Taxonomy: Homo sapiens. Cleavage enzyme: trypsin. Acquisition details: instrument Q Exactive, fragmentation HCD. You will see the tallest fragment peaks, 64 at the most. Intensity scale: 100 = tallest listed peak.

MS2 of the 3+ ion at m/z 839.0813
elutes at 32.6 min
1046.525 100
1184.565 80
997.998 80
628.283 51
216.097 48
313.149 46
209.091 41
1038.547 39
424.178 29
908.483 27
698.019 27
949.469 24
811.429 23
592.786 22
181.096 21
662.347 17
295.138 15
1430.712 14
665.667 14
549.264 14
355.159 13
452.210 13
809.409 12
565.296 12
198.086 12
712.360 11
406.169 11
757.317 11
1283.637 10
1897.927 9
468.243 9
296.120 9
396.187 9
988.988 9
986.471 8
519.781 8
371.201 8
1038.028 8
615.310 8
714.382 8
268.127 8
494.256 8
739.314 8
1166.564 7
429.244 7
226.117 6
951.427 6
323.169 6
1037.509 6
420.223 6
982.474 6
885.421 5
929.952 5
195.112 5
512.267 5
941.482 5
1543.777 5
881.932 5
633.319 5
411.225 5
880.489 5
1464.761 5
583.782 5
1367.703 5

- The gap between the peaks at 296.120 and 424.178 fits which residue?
  The match is glutamine (Q): gap 128.058, residue mass 128.059.

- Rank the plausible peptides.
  {"[Gln->pyro-Glu]-QPSQPPPQEIFVPTTKEPC[Carbamidomethyl]HSK": 0.99}

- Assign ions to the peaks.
  371.20 → y3
628.28 → y5
757.32 → y6
885.42 → y7
986.47 → y8
1184.57 → y10
592.79 → y10++
1283.64 → y11
1430.71 → y12
1543.78 → y13
1897.93 → y16
949.47 → y16++
998.00 → y17++
1046.53 → y18++
209.09 → b2
296.12 → b3
424.18 → b4
739.31 → y6-H2O
1166.56 → y10-H2O
583.78 → y10-H2O++
633.32 → y11-H2O++
988.99 → y17-H2O++
1037.51 → y18-H2O++
406.17 → b4-H2O
181.10 → a2
268.13 → a3
396.19 → a4
195.11 → internal-PP
198.09 → internal-SQ-H2O
216.10 → internal-SQ
226.12 → internal-QP
295.14 → internal-PSQ-H2O
313.15 → internal-PSQ
323.17 → internal-QPP
355.16 → internal-PQE
420.22 → internal-QPPP
452.21 → internal-PPQE
468.24 → internal-PQEI
549.26 → internal-PPPQE
565.30 → internal-PPQEI
615.31 → internal-PQEIF
662.35 → internal-PPPQEI
712.36 → internal-PPQEIF
714.38 → internal-PQEIFV

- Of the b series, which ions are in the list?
  b2, b3 and b4.

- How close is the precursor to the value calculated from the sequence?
  Error in ppm: +0.3 (calculated m/z 839.0810).

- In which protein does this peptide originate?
  Small proline-rich protein 3 (SPRR3, Q9UBC9), residues 23 to 44.

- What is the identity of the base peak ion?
  mz=1046.525; ion=y18++; description=the last 18 residues (PPPQEIFVPTTKEPCHSK), charge 2+